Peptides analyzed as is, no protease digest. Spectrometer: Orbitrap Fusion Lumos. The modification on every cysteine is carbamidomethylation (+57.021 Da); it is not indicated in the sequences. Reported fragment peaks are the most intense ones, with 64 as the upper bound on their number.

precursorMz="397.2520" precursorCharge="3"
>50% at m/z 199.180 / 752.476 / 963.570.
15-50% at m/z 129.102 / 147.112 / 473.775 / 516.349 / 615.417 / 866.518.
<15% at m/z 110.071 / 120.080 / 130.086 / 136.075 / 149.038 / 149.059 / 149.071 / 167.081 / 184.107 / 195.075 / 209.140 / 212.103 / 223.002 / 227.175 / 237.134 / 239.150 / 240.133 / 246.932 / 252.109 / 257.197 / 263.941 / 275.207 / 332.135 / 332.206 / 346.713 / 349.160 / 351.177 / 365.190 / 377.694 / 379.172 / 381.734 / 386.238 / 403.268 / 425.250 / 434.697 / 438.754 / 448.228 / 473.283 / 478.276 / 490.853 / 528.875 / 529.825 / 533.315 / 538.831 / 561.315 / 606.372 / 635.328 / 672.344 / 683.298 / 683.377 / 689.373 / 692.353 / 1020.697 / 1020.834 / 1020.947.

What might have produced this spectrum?
LLPNHVLQKK (confidence 0.99)

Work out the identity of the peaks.
147.112 -> y_1 | 275.207 -> y_2 | 403.268 -> y_3 | 516.349 -> y_4 | 615.417 -> y_5 | 752.476 -> y_6 | 866.518 -> y_7 | 963.570 -> y_8 | 538.831 -> y_9++ | 227.175 -> b_2 | 129.102 -> y_1-H2O | 130.086 -> y_1-NH3 | 257.197 -> y_2-H2O | 386.238 -> y_3-NH3 | 425.250 -> y_7-NH3++ | 473.775 -> y_8-NH3++ | 199.180 -> a_2 | 184.107 -> internal-PN-CO | 209.140 -> internal-HV-CO | 212.103 -> internal-PN | 237.134 -> internal-HV | 252.109 -> internal-NH | 349.160 -> internal-PNH | 351.177 -> internal-NHV | 448.228 -> internal-PNHV | 478.276 -> internal-HVLQ | 561.315 -> internal-PNHVL | 689.373 -> internal-PNHVLQ | 110.071 -> immonium H